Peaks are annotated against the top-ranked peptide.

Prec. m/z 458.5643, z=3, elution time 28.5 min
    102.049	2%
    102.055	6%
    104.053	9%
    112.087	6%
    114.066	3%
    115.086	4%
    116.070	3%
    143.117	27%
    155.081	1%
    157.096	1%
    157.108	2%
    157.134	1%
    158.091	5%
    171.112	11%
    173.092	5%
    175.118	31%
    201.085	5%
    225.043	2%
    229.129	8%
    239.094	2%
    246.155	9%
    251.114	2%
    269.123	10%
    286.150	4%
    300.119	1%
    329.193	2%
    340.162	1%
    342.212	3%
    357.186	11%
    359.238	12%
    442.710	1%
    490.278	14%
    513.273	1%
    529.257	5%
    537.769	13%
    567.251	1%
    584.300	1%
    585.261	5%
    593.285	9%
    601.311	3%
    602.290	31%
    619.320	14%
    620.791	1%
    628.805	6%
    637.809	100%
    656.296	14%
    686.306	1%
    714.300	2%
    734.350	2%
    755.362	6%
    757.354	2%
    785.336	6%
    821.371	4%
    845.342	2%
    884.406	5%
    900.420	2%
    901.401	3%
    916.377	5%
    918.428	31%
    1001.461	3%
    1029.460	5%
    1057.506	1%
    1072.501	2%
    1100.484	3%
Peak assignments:
175.118	y1
246.155	y2
359.238	y3
490.278	y4
619.320	y5
734.350	y6
821.371	y7
918.428	y8
537.769	y9^2+
602.290	y10^2+
637.809	y11^2+
171.112	b2
755.362	b7
884.406	b8
442.710	b8^2+
157.108	y1-H2O
158.091	y1-NH3
229.129	y2-NH3
342.212	y3-NH3
601.311	y5-H2O
900.420	y8-H2O
901.401	y8-NH3
1057.506	y9-NH3
529.257	y9-NH3^2+
593.285	y10-H2O^2+
628.805	y11-H2O^2+
143.117	a2
173.092	int. AE-CO
201.085	int. AE
286.150	int. ER
300.119	int. PSD
357.186	int. AER
102.055	E immonium
104.053	M immonium
112.087	R-NH3 immonium
Peptide: VAERPSDEMLAR
Probability: 0.99
Mods: none | Elemental formula: C56H96N18O20S | Theoretical neutral mass: 1372.6769 Da | Matched intensity: 82% | Bonds covered: 11 of 11 | Source protein: Putative periplasmic serine endoprotease DegP-like (htrA, A0A0K2GGK4) | Position in protein: 381-392 | Organism: Nitrospira moscoviensis | Order not fixed by the main ion series: none

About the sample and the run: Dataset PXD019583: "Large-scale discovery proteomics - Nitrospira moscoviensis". Sample source (organism): Nitrospira moscoviensis. Conditions of this sample: run type: fraction series; strain: M-1; genome: NZ_CP011801.1; material: cells; medium: NOB mineral salts medium with nitrite; setting: membrane bioreactor, steady state; extract: soluble protein fraction, high pH reversed-phase fractionated; fraction: high pH fraction 2. For digestion, trypsin was used. Note that the instrument was Q Exactive.